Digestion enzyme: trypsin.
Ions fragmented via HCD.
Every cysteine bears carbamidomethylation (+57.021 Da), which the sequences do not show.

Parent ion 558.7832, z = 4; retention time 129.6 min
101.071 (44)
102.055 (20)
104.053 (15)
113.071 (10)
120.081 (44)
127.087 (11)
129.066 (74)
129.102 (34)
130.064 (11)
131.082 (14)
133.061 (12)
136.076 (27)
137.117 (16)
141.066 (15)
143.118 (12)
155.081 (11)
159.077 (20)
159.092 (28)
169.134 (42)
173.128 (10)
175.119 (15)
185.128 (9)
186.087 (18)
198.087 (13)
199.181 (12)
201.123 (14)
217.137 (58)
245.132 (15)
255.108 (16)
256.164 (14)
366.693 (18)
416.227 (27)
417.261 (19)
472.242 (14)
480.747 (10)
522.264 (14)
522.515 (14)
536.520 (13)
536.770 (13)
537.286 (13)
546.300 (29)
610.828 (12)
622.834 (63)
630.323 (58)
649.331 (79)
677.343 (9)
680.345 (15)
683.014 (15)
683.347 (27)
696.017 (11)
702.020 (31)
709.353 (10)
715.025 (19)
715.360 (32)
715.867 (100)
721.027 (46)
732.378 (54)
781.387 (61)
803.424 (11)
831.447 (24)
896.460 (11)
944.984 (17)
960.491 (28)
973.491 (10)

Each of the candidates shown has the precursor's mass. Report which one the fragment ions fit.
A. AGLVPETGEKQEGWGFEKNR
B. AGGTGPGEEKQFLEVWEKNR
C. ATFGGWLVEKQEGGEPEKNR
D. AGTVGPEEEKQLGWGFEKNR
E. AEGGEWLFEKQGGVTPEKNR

Answer: B

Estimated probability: 99%
Fragment annotation:
y16(3+): 649.331
b2: 129.066
y15(3+): 630.323
y5: 732.378
y19(3+): 721.027
a2: 101.071
F immonium: 120.081
y18(3+): 702.020
y4: 546.300
W immonium: 159.092
y7: 960.491
y6(2+): 416.227
y17(3+) iso1: 683.347
y6: 831.447
E immonium: 102.055
internal-GT: 159.077
y3: 417.261
b3: 186.087
y5(2+): 366.693
y15(2+): 944.984
internal-GT-18: 141.066
y17(3+): 683.014
y1: 175.119
internal-GT-28: 131.082
y8(2+): 537.286
y9(2+): 610.828
internal-GP-28: 127.087
y14(2+): 896.460
y12(2+): 803.424
internal-GP: 155.081
y7(2+): 480.747
y16(2+): 973.491